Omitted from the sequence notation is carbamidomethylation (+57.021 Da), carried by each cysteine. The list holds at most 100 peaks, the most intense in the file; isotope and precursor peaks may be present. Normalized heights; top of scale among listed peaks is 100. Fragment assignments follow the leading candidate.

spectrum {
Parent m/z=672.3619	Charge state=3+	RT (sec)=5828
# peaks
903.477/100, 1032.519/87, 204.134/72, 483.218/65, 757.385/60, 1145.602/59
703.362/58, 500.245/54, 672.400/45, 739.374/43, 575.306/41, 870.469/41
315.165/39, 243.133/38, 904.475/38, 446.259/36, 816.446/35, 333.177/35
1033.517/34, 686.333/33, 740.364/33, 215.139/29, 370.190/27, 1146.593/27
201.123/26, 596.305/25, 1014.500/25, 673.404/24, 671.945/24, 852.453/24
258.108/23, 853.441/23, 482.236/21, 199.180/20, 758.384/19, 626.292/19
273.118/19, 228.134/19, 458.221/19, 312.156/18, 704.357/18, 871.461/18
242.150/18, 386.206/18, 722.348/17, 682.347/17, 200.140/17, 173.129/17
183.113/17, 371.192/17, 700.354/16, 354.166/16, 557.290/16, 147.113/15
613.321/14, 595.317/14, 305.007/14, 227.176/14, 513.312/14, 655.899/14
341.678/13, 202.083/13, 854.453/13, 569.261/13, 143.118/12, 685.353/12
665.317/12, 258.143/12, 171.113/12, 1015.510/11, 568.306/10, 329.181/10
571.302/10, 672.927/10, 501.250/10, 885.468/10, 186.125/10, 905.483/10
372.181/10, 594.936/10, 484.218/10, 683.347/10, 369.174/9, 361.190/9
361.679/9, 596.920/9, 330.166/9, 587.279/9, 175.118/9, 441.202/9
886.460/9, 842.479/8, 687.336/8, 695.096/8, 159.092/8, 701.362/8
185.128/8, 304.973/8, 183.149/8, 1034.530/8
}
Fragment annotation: y1 (147.113), y2 (204.134), y3 (333.177), y4 (446.259), y5 (575.306), y6 (703.362), y7 (816.446), y8 (903.477), y9 (1032.519), y10 (1145.602), b2 (228.134), b3 (315.165), b5 (500.245), b7 (700.354), b8 (757.385), b9 (870.469), y2-H2O (186.125), y5-H2O (557.290), y6-H2O (685.353), y6-NH3 (686.333), y8-H2O (885.468), y8-NH3 (886.460), y9-H2O (1014.500), b5-H2O (482.236), b5-NH3 (483.218), b6-H2O (595.317), b6-NH3 (596.305), b7-H2O (682.347), b8-H2O (739.374), b8-NH3 (740.364), b9-H2O (852.453), b9-NH3 (853.441), a2 (200.140), int GI-CO (143.118), int GI (171.113), int LS-CO (173.129), int LS-H2O (183.113), int AL (185.128), int IL-CO (199.180), int LS (201.123), int SN (202.083), int LE-CO (215.139), int IL (227.176), int LQ (242.150), int LE (243.133), int QE (258.108), int LSG (258.143), int SNA (273.118), int LES-H2O (312.156), int SLQ (329.181), int LES (330.166), int LQE (371.192), int SNAL (386.206), int ESLQ (458.221), b5-NH3 13C (484.218), b5 13C (501.250), b7-H2O 13C (683.347), y6-NH3 13C (687.336), b7 13C (701.362), b8 13C (758.384), y8 13C (904.475), y8 13C2 (905.483), y9-H2O 13C (1015.510), y9 13C (1033.517)
Proposed peptide: QVSNALSGILESLQELEGK (firm)
Modified residues: none
Molecular formula: C86H147N23O32
Calculated mass: 2014.0582 Da
Precursor error: +2.8 ppm
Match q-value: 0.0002
Measured neutral mass: 2014.064 Da

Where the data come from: The sample was digested using trypsin. How were the spectra acquired? On Q Exactive HF-X, using HCD.